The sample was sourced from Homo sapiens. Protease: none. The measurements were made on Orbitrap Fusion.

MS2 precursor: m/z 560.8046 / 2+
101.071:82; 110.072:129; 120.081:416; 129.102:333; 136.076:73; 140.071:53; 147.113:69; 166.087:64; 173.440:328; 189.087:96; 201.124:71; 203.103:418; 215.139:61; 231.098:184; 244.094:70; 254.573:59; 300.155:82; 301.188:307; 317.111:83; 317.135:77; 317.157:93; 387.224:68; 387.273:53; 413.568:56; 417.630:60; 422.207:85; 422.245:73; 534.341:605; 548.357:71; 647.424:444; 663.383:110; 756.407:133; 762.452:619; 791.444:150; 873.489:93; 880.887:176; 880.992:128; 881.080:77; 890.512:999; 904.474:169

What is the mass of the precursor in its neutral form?
1119.595 Da; that is (m/z − 1.00728) times 2.

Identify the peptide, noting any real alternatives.
* TEQDLFLRV, 99%

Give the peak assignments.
{"immonium Q": 101.071, "immonium F": 120.081, "a2": 203.103, "b2": 231.098, "int. QD": 244.094, "y3": 387.273, "y4": 534.341, "y5": 647.424, "y6": 762.452, "y7-NH3": 873.489, "y7": 890.512}

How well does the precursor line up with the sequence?
The error is +2.0 ppm relative to the theoretical m/z of 560.8035.